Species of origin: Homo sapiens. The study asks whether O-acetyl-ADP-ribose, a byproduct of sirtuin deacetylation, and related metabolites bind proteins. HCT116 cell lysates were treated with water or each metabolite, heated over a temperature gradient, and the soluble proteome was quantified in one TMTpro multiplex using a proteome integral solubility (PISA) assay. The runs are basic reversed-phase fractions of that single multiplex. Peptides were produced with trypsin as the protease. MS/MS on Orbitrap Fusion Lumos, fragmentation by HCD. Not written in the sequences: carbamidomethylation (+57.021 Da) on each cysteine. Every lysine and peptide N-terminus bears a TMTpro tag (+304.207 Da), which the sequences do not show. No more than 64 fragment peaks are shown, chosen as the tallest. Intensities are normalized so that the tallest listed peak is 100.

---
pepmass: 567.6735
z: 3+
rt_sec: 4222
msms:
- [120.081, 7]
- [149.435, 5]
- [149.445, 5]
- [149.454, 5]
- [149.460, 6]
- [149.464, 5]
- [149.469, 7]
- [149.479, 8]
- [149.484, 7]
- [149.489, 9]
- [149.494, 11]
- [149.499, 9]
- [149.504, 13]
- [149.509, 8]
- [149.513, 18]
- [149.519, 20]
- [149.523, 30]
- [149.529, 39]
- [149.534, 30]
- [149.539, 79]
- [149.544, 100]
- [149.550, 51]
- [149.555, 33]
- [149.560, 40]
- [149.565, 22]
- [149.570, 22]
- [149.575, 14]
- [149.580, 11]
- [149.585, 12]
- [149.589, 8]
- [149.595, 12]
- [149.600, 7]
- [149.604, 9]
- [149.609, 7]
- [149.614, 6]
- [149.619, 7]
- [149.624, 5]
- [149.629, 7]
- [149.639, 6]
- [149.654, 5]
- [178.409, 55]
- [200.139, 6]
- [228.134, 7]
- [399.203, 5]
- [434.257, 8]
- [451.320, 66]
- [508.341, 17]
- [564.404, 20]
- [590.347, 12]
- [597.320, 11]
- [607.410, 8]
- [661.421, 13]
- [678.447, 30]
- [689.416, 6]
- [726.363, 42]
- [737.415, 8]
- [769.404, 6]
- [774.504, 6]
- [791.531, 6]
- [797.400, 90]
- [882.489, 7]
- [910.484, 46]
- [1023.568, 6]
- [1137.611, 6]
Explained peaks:
y1+ +K 451.32
y2+ +I 564.40
y3+ +N 678.45
y4+ +L 791.53
b1+ +E 434.26
b2+ +Y 597.32
b3+ +E 726.36
b4+ +A 797.40
b5+ +L 910.48
b6+ +L 1023.57
b7+ +N 1137.61
y3-NH3+ 661.42
y4-NH3+ 774.50
a4+ 769.40
a5+ 882.49
Putative peptide: EYEALLNIK
Assignment confidence: firm
Mods: only the fixed ones; Mass error: -1.1 ppm; Cleavages seen: 8 of 8; From protein: Keratin, type I cytoskeletal 18 (KRT18, P05783); Residues: 362-370; Taxon: Homo sapiens; Termini: one end was not made by the enzyme